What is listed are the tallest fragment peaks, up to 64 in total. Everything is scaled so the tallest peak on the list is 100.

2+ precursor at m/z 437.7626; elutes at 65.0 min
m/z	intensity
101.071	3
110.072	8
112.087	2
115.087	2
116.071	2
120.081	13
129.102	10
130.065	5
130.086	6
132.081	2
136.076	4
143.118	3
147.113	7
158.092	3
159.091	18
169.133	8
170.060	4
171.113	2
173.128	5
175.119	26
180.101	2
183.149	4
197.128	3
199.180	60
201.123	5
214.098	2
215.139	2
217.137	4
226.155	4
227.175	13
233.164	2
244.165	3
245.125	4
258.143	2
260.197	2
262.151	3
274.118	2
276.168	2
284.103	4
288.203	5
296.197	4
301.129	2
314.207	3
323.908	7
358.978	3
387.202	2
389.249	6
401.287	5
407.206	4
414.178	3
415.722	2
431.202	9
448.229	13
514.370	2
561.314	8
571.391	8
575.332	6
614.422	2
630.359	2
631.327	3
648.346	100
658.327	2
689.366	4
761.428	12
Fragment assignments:
m/z 175.12: y1
m/z 262.15: y2
m/z 448.23: y3
m/z 561.31: y4
m/z 648.35: y5
m/z 761.43: y6
m/z 227.18: b2
m/z 314.21: b3
m/z 158.09: y1-NH3
m/z 245.13: y2-NH3
m/z 431.20: y3-NH3
m/z 296.20: b3-H2O
m/z 199.18: a2
m/z 173.13: internal-IS-CO
m/z 201.12: internal-IS
m/z 274.12: internal-WS
m/z 387.20: internal-SIW
m/z 112.09: imm. R-NH3
m/z 159.09: imm. W
Match: LISIWSR (prob. 99%)
Elemental formula: C41H67N11O10
Mass error: +3.9 ppm
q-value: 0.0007
Taxon: Homo sapiens
Precursor neutral mass: 873.511 Da
Order not shown by the fragments: none

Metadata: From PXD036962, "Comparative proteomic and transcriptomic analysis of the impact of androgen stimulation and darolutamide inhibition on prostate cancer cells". Material from Homo sapiens was analysed. Sample conditions: strain: VCaP; material: prostate cancer cell line. Proteolysis: trypsin. Run on Q Exactive Plus, fragmented with HCD.